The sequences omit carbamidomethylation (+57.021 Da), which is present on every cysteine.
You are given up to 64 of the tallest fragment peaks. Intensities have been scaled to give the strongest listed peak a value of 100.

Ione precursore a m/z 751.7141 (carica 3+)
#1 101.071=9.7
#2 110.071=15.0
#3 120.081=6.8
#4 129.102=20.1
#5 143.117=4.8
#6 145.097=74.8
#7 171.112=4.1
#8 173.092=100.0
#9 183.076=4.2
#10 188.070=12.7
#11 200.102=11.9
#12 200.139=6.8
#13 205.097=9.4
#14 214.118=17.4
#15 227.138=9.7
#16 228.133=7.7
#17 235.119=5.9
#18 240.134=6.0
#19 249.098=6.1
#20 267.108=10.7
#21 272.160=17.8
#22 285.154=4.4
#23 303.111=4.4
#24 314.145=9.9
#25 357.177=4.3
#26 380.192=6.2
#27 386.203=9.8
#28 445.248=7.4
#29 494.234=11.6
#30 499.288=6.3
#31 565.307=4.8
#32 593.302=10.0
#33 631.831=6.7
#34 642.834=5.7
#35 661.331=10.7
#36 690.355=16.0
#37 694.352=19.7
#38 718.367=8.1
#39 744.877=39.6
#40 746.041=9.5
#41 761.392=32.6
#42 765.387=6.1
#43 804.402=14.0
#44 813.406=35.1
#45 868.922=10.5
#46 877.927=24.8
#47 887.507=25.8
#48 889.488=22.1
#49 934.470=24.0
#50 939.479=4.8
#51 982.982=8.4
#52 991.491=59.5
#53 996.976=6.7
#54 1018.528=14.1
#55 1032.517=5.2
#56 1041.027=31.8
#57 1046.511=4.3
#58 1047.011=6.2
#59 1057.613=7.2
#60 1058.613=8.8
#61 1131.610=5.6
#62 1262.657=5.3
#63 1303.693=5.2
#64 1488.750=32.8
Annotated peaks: 173.092 b2, 145.097 a2, 991.491 b9, 744.877 y12^2, 813.406 y13^2, 1488.750 y12, 761.392 y6, 1041.027 y17^2, 877.927 y14^2, 934.470 y15^2, 889.488 y7, 694.352 y17^3, 272.160 b3, 214.118 internal VN, 690.355 y5, 110.071 imm H, 1018.528 y8, 804.402 y13-H2O^2, 494.234 internal NLEH, 661.331 y16^3, 267.108 internal EH, 868.922 y14-H2O^2, 386.203 b4, 746.041 parent-NH3^3, 205.097 y1, 982.982 y16-NH3^2, 228.133 internal NL, 445.248 y7^2, 200.139 internal KA, 631.831 y10^2, 499.288 b5, 380.192 internal LEH, 765.387 b7, 249.098 internal EH-H2O, 235.119 internal HP, 1131.610 y9, 1262.657 y10, 1032.517 y17-NH3^2, 143.117 internal AV-CO, 285.154 internal AVN, 357.177 internal NLE, 171.112 internal AV
Shortlist:
1. TAVNLEHPEMLEKASRELW | 99%
PTMs: none
Molecular formula: C99H157N27O31S
Monoisotopic mass: 2252.1260 Da
Error: -2.4 ppm
Cleavages seen: 13 of 18
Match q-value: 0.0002
Observed mass: 2252.120 Da
Order not shown by the fragments: T1-A2, P8-E9, S15-L18

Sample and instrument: This sample is of Homo sapiens origin. Proteins were proteolysed with chymotrypsin. MS instrument: Q Exactive Plus | fragmentation: HCD.